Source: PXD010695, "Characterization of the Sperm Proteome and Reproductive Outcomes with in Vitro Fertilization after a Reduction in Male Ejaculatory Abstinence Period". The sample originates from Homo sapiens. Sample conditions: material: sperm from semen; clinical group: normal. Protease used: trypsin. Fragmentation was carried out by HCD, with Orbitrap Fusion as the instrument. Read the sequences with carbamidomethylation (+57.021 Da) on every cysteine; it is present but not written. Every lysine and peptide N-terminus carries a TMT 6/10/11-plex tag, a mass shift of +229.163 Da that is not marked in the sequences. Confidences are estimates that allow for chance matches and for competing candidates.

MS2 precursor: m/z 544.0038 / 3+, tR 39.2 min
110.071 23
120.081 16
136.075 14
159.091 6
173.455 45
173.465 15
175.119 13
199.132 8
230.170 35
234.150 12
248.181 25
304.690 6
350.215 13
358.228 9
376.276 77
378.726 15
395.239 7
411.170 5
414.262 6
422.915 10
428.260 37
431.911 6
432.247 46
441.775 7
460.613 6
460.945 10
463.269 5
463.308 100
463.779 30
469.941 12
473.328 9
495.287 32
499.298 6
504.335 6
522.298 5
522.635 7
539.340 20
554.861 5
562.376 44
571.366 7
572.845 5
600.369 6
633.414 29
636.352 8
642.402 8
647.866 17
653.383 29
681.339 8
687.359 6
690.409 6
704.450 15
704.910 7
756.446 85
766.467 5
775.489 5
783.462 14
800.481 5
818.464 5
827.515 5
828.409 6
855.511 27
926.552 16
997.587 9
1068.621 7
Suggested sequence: DLLAGGVAAAVSK
Posterior probability: 99%
Next best: nothing close
Molecular formula: C67[13C]8H130N16[15N]2O21
Precursor error: +1.8 ppm
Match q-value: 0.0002
Protein: ADP/ATP translocase 4 (SLC25A31, Q9H0C2)
Measured neutral mass: 1628.990 Da
Fragment annotation:
mz,ion
463.31,y2
756.45,b6
376.28,y1
562.38,y3
230.17,cleaved tag
633.41,y4
855.51,b7
926.55,b8
704.45,y5
997.59,b9
642.40,b4
571.37,b3
1068.62,b10
827.52,a7
775.49,y6